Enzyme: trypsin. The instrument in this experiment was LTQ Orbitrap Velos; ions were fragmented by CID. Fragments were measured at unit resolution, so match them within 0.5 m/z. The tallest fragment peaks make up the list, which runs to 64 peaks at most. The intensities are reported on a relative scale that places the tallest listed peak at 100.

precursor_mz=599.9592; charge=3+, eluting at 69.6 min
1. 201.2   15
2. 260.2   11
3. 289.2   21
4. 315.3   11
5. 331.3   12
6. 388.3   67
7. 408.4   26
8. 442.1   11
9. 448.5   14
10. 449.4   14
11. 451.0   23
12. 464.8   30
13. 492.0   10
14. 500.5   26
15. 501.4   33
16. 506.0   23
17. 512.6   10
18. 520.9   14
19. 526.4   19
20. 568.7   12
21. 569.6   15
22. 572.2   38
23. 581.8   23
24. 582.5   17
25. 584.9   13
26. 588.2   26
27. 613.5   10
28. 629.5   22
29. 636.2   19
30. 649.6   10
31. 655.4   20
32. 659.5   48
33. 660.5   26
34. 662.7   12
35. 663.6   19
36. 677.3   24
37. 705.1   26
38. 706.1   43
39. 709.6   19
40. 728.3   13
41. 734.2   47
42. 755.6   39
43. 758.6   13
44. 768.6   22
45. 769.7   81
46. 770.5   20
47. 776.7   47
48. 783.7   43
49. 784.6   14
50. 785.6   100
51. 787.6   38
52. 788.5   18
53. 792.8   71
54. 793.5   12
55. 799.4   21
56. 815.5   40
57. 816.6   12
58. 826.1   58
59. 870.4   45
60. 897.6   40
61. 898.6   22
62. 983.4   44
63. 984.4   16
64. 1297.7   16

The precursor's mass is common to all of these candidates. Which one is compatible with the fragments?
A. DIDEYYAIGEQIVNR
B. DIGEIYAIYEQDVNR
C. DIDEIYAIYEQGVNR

A: DIDEYYAIGEQIVNR.

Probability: 0.99
Assignments: 289.2 is y2, 388.3 is y3, 501.4 is y4, 629.5 is y5, 315.3 is y5²⁺, 815.5 is y7, 408.4 is y7²⁺, 464.8 is y8²⁺, 500.5 is y9²⁺, 581.8 is y10²⁺, 663.6 is y11²⁺, 728.3 is y12²⁺, 785.6 is y13²⁺, 636.2 is b5, 799.4 is b6, 870.4 is b7, 983.4 is b8, 520.9 is b9²⁺, 1297.7 is b11, 649.6 is b11²⁺, 706.1 is b12²⁺, 755.6 is b13²⁺, 201.2 is a2, 816.6 is y7 iso1, 984.4 is b8 iso1